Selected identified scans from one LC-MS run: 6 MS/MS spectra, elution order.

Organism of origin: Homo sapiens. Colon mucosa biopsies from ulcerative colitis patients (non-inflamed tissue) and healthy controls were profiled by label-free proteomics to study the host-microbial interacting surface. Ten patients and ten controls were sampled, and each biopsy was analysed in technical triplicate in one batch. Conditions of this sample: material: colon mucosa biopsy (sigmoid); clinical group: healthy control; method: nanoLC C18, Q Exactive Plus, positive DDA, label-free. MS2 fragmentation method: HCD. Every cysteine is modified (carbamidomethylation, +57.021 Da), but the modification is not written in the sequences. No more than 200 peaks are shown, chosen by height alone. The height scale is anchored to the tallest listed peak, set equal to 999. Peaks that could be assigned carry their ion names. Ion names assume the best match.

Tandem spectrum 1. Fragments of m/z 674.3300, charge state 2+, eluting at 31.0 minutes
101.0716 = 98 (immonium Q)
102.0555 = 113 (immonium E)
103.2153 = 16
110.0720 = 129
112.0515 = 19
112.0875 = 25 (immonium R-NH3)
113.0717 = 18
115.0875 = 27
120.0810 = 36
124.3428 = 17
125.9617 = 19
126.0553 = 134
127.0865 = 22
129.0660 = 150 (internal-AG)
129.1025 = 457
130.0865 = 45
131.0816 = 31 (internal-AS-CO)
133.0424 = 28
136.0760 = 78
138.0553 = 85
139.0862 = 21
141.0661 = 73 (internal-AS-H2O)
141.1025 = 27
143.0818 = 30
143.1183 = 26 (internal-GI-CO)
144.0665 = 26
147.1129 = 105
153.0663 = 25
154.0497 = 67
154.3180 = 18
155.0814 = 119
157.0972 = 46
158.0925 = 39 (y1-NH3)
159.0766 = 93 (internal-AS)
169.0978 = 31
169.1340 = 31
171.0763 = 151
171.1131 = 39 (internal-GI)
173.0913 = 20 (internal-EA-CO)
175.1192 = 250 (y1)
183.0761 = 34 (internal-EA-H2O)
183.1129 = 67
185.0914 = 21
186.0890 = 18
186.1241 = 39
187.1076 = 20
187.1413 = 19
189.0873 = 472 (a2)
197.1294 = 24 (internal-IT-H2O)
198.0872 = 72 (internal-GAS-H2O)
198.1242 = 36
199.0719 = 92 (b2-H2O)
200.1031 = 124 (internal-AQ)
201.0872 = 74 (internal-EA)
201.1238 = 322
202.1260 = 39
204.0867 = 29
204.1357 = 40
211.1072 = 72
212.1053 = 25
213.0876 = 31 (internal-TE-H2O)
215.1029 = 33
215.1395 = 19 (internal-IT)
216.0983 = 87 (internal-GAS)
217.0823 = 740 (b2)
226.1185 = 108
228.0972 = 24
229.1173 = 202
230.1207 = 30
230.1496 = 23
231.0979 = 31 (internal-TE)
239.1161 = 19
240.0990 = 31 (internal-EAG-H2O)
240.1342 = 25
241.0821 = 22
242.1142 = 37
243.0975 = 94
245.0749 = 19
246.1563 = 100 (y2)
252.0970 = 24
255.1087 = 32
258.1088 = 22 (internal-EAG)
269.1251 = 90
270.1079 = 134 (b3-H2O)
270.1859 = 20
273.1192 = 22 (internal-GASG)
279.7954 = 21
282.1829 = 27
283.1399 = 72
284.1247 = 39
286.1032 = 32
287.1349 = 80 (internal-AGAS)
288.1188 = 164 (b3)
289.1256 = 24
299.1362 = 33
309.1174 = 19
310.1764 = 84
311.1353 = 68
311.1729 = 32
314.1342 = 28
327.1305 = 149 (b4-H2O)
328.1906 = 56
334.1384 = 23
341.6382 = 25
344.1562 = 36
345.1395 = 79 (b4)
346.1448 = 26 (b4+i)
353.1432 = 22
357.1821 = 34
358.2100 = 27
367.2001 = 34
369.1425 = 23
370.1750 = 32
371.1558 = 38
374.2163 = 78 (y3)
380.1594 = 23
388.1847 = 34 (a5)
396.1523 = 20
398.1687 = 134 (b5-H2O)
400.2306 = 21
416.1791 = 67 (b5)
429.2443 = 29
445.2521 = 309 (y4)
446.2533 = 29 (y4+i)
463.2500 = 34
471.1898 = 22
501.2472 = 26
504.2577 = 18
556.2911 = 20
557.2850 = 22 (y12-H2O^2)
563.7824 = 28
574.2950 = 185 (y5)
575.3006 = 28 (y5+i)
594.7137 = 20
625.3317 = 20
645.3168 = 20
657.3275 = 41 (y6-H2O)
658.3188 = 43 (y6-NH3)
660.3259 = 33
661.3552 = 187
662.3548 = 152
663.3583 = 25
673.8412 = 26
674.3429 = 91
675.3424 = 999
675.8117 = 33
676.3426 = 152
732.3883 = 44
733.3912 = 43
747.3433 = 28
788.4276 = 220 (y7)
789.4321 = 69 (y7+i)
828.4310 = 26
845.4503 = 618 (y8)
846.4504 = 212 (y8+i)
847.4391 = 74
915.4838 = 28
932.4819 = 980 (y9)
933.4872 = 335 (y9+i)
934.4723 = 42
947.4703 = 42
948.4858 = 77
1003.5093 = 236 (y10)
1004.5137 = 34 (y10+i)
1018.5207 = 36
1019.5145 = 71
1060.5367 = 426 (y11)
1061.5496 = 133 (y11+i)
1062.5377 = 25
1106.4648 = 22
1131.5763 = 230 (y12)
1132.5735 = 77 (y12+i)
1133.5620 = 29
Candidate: SEAGASGITEAQAR (99%)
Calculated mass: 1346.6426 Da
Intensity explained: 54%
Taxon: Homo sapiens

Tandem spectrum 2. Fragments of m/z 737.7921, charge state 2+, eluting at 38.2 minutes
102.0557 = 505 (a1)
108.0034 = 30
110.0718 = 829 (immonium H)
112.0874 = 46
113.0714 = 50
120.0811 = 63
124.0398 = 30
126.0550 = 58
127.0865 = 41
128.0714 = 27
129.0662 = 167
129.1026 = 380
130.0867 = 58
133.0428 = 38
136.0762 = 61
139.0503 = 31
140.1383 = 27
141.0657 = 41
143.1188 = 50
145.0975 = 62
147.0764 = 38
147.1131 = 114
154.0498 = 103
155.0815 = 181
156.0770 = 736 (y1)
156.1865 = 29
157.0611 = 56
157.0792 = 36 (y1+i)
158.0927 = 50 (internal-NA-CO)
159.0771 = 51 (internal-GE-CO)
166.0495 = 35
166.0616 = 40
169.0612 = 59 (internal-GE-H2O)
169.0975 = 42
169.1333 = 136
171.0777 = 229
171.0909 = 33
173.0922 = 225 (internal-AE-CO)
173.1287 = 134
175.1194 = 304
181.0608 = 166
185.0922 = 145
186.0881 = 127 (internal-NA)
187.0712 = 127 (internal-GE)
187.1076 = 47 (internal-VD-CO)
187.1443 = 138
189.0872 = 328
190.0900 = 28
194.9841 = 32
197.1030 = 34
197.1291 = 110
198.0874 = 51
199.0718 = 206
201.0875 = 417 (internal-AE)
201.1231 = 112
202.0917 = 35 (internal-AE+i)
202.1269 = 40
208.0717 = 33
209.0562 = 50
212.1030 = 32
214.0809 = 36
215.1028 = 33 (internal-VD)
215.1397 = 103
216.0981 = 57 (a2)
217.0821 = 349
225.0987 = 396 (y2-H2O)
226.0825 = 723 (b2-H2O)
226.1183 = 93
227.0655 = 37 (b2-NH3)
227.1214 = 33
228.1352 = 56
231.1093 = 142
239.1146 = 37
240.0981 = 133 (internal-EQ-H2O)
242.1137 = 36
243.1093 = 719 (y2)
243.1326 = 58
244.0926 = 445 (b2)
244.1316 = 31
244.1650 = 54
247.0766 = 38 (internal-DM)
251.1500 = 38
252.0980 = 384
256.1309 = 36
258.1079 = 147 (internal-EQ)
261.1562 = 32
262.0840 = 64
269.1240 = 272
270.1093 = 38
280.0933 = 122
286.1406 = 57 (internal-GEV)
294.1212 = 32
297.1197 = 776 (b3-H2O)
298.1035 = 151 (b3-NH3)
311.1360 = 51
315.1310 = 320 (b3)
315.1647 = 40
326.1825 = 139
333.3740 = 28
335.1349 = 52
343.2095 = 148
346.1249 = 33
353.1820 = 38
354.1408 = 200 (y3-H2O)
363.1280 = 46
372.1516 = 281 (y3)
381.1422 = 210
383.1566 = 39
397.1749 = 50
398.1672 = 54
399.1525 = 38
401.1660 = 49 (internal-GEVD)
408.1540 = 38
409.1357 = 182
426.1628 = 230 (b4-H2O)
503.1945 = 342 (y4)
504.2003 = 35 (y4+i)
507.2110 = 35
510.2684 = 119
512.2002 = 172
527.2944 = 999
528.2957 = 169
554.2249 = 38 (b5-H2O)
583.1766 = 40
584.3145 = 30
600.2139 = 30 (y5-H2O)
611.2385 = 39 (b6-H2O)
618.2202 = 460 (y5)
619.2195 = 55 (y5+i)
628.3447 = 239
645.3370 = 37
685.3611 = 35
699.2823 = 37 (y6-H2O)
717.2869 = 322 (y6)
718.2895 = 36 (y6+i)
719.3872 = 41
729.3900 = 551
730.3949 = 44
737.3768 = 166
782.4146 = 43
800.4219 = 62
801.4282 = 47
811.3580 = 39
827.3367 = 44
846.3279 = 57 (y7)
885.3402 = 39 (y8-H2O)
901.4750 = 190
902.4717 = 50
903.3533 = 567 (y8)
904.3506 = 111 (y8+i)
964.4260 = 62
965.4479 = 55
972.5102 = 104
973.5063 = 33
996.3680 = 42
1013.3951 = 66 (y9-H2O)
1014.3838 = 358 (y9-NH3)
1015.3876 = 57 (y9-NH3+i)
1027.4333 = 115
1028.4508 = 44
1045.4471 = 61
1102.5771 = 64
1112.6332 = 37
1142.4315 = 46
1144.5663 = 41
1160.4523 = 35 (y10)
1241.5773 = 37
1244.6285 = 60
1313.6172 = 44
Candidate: ENAEQGEVDMESH (99%)
Calculated mass: 1473.5678 Da
Intensity explained: 48%
Taxon: Homo sapiens
Probably mixed in: SEESTTVHSSPVATATTPSPAR, 3+, precursor 738.36. Ions: y1 175.1194, b2 217.0821, y3 343.2095, b3 346.1249, y5 527.2944, y6 628.3447, y7 729.3900, y8 800.4219, y9 901.4750, y10 972.5102, b10 1045.4471

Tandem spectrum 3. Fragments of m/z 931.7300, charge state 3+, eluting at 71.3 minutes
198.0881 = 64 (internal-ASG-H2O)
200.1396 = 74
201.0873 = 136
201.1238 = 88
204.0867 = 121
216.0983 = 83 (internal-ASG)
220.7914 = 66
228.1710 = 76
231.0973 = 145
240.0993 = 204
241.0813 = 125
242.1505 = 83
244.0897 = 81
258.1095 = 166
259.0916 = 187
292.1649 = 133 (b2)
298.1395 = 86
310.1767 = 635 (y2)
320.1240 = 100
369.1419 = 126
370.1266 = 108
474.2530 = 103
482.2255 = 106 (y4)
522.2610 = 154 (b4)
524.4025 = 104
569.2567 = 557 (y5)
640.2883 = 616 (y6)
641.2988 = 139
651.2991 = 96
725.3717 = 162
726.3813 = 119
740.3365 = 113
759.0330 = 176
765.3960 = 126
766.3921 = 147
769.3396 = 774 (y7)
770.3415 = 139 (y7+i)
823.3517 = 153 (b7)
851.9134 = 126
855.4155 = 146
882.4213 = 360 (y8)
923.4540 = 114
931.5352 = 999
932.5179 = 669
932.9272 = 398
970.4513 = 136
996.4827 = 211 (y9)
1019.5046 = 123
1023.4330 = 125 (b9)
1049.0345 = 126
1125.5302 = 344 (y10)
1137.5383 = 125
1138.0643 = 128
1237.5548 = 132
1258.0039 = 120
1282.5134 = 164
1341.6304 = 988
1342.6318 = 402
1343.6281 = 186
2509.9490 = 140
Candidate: YKTEGDEEAEEEQEENLEASGDYK as its M+1 isotope (90%)
Calculated mass: 2791.1468 Da
Intensity explained: 34%
Taxon: Homo sapiens

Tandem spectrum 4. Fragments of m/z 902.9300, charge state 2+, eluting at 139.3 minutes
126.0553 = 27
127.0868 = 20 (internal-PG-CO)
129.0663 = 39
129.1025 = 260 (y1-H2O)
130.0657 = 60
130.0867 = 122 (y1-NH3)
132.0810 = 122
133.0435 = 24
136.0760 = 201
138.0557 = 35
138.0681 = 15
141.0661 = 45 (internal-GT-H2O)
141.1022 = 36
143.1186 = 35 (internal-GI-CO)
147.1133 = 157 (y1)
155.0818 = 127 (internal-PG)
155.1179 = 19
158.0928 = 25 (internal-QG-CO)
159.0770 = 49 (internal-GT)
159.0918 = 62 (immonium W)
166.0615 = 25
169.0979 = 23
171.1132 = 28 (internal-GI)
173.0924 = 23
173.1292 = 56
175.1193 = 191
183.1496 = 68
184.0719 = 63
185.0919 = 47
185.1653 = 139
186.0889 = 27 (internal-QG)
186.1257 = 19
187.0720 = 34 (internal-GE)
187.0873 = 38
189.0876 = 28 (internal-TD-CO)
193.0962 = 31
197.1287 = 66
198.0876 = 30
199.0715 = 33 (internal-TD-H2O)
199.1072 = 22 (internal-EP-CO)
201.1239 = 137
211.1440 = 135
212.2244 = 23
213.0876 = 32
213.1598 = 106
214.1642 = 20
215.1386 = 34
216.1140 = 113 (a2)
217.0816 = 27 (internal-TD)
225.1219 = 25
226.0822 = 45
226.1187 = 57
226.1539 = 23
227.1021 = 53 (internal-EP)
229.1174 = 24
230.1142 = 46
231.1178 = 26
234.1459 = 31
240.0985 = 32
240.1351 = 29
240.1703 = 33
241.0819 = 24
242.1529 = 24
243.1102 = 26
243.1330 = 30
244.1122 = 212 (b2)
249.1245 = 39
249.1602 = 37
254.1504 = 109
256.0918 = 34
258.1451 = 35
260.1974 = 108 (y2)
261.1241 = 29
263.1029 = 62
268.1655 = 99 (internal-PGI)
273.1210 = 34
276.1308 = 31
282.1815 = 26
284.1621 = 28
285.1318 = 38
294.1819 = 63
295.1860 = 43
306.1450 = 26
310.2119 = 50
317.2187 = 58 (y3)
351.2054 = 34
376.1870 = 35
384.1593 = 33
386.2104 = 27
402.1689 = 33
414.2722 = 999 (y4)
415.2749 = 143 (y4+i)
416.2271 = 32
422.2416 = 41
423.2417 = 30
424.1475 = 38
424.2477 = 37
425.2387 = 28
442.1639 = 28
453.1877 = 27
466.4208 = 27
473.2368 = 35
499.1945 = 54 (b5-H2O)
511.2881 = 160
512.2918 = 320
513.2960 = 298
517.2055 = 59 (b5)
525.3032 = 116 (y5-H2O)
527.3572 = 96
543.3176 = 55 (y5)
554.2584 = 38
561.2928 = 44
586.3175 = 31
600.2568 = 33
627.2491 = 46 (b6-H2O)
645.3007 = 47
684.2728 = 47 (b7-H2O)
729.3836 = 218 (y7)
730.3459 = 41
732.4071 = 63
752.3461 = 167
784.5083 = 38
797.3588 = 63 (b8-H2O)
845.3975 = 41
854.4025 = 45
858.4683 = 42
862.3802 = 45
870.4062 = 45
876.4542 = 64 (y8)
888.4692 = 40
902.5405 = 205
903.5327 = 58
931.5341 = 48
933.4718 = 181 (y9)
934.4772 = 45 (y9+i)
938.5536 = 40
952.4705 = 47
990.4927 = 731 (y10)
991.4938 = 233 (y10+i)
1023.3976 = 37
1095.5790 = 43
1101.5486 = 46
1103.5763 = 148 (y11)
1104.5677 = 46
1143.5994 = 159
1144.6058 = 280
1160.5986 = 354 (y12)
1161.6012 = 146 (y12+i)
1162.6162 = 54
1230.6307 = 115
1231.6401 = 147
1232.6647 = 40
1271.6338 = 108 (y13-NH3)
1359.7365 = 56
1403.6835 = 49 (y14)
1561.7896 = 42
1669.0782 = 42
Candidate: GWGTDQGIGGFGEEPGIK (99%)
Calculated mass: 1803.8428 Da
Intensity explained: 46%
Taxon: Homo sapiens

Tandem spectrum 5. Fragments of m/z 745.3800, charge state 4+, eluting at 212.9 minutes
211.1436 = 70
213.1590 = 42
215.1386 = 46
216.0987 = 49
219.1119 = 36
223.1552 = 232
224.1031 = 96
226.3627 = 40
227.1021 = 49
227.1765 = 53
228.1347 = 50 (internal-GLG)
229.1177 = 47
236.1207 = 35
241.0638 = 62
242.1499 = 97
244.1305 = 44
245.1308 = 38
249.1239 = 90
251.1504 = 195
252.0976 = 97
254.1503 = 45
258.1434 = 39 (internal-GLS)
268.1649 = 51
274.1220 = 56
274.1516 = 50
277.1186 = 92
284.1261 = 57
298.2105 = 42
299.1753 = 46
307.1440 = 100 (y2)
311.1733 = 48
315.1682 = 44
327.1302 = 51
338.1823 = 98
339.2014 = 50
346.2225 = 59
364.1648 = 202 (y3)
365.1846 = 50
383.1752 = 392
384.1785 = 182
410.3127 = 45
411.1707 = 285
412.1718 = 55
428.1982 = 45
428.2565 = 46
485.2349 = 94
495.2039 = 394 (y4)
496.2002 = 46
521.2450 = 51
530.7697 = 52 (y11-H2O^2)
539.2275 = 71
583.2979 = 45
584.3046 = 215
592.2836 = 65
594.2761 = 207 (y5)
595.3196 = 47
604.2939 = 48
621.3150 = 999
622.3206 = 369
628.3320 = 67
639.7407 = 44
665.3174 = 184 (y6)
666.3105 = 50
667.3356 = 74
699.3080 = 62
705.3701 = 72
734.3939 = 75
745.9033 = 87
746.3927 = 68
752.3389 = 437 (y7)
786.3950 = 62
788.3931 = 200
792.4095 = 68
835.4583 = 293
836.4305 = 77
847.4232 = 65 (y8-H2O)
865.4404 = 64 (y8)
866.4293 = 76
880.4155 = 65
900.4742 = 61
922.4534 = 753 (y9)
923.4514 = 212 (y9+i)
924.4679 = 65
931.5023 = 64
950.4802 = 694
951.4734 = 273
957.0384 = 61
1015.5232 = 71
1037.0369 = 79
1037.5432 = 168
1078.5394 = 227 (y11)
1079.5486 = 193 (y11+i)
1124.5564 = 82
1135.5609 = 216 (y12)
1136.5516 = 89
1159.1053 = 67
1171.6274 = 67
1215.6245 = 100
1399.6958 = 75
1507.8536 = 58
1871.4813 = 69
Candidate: (ac)-AINNAKVTPGSTCAVFGLGGVGLSAVMGCK (85%)
Calculated mass: 2977.4824 Da
Intensity explained: 28%
Taxon: Homo sapiens

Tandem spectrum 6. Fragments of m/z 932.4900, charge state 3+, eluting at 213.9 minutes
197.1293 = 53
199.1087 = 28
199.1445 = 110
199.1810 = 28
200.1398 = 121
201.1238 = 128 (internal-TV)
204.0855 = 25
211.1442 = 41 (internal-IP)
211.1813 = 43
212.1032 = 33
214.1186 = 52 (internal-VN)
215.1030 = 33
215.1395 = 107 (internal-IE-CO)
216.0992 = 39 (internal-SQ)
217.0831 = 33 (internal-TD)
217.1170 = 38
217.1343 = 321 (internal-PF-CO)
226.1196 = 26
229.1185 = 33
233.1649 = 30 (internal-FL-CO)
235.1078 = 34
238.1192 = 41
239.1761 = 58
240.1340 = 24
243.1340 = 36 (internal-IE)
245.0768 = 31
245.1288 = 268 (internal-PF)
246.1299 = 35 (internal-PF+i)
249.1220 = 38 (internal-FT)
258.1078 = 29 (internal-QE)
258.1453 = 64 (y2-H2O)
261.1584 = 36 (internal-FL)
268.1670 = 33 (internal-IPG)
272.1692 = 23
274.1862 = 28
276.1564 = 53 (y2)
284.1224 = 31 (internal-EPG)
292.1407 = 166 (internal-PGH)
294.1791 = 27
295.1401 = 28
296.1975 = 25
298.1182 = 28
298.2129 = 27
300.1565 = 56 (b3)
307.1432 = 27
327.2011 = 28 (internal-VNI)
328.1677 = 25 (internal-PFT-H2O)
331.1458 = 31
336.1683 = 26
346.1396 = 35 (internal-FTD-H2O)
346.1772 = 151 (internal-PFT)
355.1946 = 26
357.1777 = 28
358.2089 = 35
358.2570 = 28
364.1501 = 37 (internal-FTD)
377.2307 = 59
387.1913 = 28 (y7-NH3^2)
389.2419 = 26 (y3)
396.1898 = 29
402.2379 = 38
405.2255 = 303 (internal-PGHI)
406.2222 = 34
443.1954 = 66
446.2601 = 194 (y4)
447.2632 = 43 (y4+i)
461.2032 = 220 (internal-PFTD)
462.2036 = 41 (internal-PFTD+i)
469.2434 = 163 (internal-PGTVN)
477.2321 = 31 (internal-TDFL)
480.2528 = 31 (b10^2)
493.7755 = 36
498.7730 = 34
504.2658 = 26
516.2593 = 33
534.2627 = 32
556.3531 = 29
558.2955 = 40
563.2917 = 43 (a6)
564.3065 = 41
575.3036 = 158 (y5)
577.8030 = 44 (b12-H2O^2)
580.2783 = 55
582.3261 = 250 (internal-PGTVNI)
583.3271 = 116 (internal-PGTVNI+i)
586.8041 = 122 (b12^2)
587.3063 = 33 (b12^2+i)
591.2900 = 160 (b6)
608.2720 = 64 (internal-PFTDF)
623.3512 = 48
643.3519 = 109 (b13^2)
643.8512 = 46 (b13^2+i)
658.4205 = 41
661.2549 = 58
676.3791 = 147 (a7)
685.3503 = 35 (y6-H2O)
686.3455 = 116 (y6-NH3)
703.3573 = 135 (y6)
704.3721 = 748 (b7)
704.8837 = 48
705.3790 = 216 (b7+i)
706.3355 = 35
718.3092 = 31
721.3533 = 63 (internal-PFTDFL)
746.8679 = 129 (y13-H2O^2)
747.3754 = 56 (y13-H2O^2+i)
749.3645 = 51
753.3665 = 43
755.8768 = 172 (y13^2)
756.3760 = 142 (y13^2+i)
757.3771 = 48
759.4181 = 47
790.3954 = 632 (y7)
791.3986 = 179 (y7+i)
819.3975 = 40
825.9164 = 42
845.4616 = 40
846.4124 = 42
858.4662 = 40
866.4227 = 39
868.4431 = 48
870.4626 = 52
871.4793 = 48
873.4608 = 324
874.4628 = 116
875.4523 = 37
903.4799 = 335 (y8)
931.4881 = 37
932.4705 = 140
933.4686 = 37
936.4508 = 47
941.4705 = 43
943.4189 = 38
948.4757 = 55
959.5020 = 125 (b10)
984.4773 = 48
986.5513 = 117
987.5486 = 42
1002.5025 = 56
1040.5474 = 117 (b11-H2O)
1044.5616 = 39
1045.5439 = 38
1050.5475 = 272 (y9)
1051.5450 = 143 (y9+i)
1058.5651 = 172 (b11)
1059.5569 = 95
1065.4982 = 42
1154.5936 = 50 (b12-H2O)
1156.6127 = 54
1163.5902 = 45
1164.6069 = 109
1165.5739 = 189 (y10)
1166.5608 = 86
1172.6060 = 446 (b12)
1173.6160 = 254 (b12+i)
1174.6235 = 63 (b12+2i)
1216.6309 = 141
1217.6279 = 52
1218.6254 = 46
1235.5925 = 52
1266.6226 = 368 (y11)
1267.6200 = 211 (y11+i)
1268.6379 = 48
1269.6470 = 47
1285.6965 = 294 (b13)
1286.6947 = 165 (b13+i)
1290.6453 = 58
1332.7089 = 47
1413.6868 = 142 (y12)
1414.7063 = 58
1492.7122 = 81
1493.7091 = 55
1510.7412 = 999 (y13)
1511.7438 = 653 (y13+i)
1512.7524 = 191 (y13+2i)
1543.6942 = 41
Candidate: GIEPGHIPGTVNIPFTDFLSQEGLEK (90%)
Calculated mass: 2794.4178 Da
Intensity explained: 71%
Taxon: Homo sapiens